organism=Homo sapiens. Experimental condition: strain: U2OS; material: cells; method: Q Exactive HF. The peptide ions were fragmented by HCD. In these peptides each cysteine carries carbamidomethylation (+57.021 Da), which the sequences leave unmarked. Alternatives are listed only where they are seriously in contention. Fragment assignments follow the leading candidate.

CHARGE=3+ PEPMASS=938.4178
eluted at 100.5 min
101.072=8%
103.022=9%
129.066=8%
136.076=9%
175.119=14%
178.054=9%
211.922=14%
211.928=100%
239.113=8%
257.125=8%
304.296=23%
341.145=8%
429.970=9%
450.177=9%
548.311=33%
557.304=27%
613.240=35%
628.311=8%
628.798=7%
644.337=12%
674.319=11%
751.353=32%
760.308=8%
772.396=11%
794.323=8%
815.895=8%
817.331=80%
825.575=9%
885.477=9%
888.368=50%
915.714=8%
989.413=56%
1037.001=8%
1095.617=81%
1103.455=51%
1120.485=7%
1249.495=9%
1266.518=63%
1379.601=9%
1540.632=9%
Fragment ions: y6 = 817.331; y10 = 1266.518; y8 = 989.413; y9 = 1103.455; y7 = 888.368; y4 = 613.240; y1 = 175.119; y11 = 1379.601; y10-17 = 1249.495; y3 = 450.177; imm Y = 136.076; internal AG-28 = 101.072; y5 = 760.308; internal AG = 129.066; b10-18(2+) = 628.798
Candidates, best first:
  [Acetyl]-CNRLTGECLKCIYNTAGFYCDR, 85%
PTMs: acetylation on the N-terminus; Elemental formula: C117H181N35O38S4; Calculated monoisotopic mass: 2812.2190 Da; Cleavages seen: 10 of 21; Source protein: Laminin subunit gamma-1 (LAMC1, P11047); Species: Homo sapiens; Stretches of unproven order: C1-C11, C20-D21